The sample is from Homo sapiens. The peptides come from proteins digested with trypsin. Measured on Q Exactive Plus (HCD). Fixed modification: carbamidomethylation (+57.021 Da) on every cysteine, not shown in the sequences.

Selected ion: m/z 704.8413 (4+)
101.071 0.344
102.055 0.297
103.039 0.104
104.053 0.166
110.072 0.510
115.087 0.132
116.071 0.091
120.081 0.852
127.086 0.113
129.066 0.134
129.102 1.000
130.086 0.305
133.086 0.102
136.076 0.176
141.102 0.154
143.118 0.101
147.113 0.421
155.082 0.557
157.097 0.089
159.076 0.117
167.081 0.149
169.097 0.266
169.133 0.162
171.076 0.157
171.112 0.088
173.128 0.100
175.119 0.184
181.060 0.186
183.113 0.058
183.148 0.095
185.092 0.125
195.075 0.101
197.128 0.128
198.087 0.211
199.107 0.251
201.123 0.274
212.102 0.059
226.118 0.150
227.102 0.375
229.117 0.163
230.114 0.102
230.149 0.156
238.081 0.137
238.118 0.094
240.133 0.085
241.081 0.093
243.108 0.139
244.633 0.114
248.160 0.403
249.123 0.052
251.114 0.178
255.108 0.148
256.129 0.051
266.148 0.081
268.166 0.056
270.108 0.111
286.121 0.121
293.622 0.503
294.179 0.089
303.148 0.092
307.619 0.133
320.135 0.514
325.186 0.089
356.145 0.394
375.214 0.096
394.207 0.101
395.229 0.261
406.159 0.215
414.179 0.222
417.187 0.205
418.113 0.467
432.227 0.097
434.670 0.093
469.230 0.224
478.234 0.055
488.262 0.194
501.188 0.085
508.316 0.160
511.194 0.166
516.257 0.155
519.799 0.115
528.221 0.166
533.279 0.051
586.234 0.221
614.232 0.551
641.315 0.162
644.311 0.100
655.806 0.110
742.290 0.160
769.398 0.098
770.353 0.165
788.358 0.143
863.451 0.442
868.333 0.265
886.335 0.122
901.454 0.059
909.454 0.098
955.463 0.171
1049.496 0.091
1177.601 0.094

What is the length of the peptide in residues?
The peptide has 25 residues.

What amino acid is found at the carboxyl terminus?
Lysine, K.

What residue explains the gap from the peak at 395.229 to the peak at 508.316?
Spacing 113.087 -> leucine or isoleucine (L/I), residue mass 113.084.

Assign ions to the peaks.
101.071 Q immonium, 102.055 E immonium, 104.053 M immonium, 110.072 H immonium, 116.071 y2-17^2+, 120.081 F immonium, 127.086 int(PG-28), 129.102 y1-18, 130.086 y1-17, 143.118 int(GL-28), 147.113 y1, 155.082 int(PG), 169.133 int(PV-28), 171.112 int(GL), 197.128 int(PV), 199.107 int(PE-28), 227.102 int(PE), 230.149 y2-18, 243.108 int(QN), 248.160 y2, 249.123 int(FT), 251.114 b2, 268.166 int(GLP), 286.121 int(PGM), 307.619 b5^2+, 320.135 b3-98, 325.186 int(PVQ), 356.145 int(PEE), 395.229 y3, 406.159 b7-18^2+, 414.179 int(PGMQ), 417.187 b4-98, 418.113 b3, 432.227 y7^2+, 434.670 b8-18^2+, 469.230 int(PEEL), 501.188 int(HS[+79.9663]PV), 508.316 y4, 516.257 b5-98, 528.221 int(PGMQN), 586.234 a5, 614.232 b5, 644.311 b6-98, 742.290 b6, 770.353 b21^3+, 788.358 b8-98, 863.451 y7, 868.333 b8-18, 886.335 b8, 901.454 b9-98, 909.454 y16^2+, 1177.601 y10

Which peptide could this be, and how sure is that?
#1 [+42.0106]-AHS[+79.9663]PVQSGLPGMQNLKADPEELFTK 0.99

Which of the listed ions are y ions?
y1, y2, y3, y4, y7, y10 and y16.

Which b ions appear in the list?
b2, b3, b5, b6, b8 and b21.

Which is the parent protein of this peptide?
Isoform A of Serine/threonine-protein kinase 24 (STK24, Q9Y6E0-2), residues 2 to 26.

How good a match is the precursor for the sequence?
Theory gives m/z 704.8386; the error is then +3.9 ppm.